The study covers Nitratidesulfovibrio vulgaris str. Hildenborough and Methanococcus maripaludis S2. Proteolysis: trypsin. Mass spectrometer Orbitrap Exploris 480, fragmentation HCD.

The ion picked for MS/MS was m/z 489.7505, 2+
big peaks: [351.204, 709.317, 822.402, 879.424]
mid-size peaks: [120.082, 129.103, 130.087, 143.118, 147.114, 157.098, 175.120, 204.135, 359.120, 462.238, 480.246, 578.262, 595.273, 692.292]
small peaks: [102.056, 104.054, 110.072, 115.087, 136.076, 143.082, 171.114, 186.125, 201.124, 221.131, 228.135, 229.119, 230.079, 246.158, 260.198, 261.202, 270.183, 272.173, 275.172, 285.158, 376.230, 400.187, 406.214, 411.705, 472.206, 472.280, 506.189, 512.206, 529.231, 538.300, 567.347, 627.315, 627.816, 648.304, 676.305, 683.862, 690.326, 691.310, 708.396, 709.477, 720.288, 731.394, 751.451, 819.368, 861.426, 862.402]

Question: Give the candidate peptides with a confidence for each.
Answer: VGINDEFGK (prob. 99%)

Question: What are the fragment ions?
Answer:
y1 147.114
y2 204.135
y3 351.204
y4 480.246
y5 595.273
y6 709.317
y7 822.402
y7(2+) 411.705
y8 879.424
b2 157.098
b3 270.183
y1-NH3 130.087
y2-H2O 186.125
y4-H2O 462.238
y6-H2O 691.310
y6-NH3 692.292
y8-NH3 862.402
a2 129.103
internal GI-CO 143.118
internal GI 171.114
internal IN 228.135
internal ND 230.079
internal GIN 285.158
internal NDE 359.120
internal GIND 400.187
internal INDE 472.206
internal NDEF 506.189
E immonium 102.056
F immonium 120.082
Apparently also in the isolation window: DGVRFDEAGDMAGK (3+, m/z 489.89): y3 275.172, y4 406.214, y6 578.262, b6 690.326, b7 819.368